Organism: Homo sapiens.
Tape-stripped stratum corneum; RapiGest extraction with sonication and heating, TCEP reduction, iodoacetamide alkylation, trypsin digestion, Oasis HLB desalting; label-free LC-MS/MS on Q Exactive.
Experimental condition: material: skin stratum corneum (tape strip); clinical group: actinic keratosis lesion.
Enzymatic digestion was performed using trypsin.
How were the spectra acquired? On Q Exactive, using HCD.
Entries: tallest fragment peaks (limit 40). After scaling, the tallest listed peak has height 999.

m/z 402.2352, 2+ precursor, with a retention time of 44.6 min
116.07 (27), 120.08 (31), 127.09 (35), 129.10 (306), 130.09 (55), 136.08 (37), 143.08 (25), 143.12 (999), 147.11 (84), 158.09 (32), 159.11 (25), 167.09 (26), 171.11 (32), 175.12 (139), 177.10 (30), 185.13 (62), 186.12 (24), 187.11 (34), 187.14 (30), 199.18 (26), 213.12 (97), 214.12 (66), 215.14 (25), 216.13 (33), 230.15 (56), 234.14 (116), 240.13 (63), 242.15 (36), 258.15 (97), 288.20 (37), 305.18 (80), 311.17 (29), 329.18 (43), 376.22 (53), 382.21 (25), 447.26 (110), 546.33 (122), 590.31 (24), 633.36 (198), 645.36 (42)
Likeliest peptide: [Carbamidomethyl]-ISVAAASK [0.85]
Mods: carbamidomethylation on the N-terminus | Error: +1.2 ppm | Cleavages seen: 7 of 7 | Protein match: Proteasome subunit beta type-5 (PSMB5, P28074) | Location: 133-140
Marked peaks:
143.12 → a1
129.10 → y1-H2O
633.36 → y7
546.33 → y6
234.14 → y2
447.26 → y5
258.15 → b2
147.11 → y1
305.18 → y3
214.12 → int. AAA
240.13 → b2-H2O
230.15 → a2
130.09 → y1-NH3
376.22 → y4
329.18 → int. SVAA
242.15 → int. VAA
187.11 → int. SV
216.13 → y2-H2O
171.11 → b1
159.11 → int. SV-CO
143.08 → int. AA